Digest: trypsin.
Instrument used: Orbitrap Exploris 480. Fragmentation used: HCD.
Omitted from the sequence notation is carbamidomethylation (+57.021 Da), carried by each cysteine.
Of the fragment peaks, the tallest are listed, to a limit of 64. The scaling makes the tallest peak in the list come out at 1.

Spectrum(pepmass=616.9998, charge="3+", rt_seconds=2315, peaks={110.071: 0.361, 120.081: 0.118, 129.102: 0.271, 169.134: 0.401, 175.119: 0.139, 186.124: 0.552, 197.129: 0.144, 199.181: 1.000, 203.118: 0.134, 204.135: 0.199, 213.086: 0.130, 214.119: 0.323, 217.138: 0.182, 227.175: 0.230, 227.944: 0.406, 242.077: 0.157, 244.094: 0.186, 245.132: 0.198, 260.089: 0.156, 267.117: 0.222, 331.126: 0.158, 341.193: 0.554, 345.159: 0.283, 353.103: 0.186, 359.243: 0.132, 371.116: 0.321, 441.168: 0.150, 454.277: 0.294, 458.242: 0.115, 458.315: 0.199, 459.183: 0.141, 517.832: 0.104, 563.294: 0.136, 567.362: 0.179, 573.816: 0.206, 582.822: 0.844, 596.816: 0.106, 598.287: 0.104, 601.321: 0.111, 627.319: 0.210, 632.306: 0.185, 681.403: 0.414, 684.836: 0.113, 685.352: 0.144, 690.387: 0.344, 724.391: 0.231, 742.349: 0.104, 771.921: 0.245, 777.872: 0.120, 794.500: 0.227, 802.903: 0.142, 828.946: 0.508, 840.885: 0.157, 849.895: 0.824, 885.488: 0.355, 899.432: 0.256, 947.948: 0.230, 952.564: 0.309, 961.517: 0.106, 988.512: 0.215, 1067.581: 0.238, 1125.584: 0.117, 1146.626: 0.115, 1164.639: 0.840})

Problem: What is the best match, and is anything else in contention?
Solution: LIQDSGAPDGTLNIIHGK
How sure: almost certain

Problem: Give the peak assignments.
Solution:
- Imm-H, 110.071
- y(1)-H2O, 129.102
- y(2)-H2O, 186.124
- a(2), 199.181
- y(2), 204.135
- b(2), 227.175
- DSG-H2O internal, 242.077
- DSG internal, 260.089
- QDS internal, 331.126
- y(3), 341.193
- y(4), 454.277
- y(5), 567.362
- y(11)-H2O++, 573.816
- y(11)++, 582.822
- PDGTLN internal, 598.287
- y(6), 681.403
- b(7), 685.352
- y(16)-H2O++, 802.903
- y(9), 952.564
- y(10), 1067.581
- y(11)-H2O, 1146.626
- y(11), 1164.639

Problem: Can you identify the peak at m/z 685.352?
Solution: The peak at m/z 685.352 is b(7): the first 7 residues (LIQDSGA), charge 1+.

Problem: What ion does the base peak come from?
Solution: Ion a(2) is the peak at m/z 199.181: the first 2 residues (LI), charge 1+, minus CO.

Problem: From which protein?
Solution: Methylmalonate-semialdehyde/malonate-semialdehyde dehydrogenase [acylating], mitochondrial (Aldh6a1, A0AAX6NUR8, Heterocephalus glaber), residues 222 to 239 (other genes whose proteins hold it: 1).